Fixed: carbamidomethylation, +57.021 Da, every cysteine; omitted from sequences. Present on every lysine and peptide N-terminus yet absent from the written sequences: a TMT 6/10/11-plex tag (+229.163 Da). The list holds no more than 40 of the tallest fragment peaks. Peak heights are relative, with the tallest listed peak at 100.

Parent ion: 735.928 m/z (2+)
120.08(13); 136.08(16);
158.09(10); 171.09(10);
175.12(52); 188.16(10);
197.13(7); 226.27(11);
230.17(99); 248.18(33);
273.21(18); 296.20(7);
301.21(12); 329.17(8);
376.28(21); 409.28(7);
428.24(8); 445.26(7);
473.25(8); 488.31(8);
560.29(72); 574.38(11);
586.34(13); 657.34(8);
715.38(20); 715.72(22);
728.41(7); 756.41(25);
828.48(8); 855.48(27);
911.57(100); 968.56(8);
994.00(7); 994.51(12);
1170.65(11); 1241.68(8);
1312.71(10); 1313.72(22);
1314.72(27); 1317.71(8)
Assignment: AGSDPVVIVSAAR
Confidence: very high, 99%
Mods: only the fixed ones; Elemental formula: C61[13C]4H112N17[15N]O20; Theoretical neutral mass: 1469.8405 Da; Protein match: Acetyl-CoA acetyltransferase, cytosolic (ACAT2, Q9BWD1); Residues: 3-15; Specificity: one end was not made by the enzyme
Identified fragments:
120.08(13) (none); 136.08(16) (none);
158.09(10) (y1-NH3); 171.09(10) (none);
175.12(52) (y1); 188.16(10) (none);
197.13(7) (PV internal); 226.27(11) (none);
230.17(99) (intact tag); 248.18(33) (none);
273.21(18) (a1); 296.20(7) (PVV internal);
301.21(12) (b1); 329.17(8) (none);
376.28(21) (none); 409.28(7) (PVVI internal);
428.24(8) (none); 445.26(7) (b3);
473.25(8) (none); 488.31(8) (none);
560.29(72) (b4); 574.38(11) (none);
586.34(13) (none); 657.34(8) (b5);
715.38(20) (none); 715.72(22) (none);
728.41(7) (a6); 756.41(25) (b6);
828.48(8) (none); 855.48(27) (b7);
911.57(100) (y9); 968.56(8) (b8);
994.00(7) (none); 994.51(12) (none);
1170.65(11) (y12); 1241.68(8) (none);
1312.71(10) (none); 1313.72(22) (none);
1314.72(27) (none); 1317.71(8) (none)

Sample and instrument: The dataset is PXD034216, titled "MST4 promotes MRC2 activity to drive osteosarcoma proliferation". Sample from Homo sapiens. Sample details: strain: SaOS-2; material: osteosarcoma cells; tmt mix: MST4 overexpression and empty vector control, three replicates each. Digestion was done with trypsin. Run on Orbitrap Fusion, fragmented with HCD.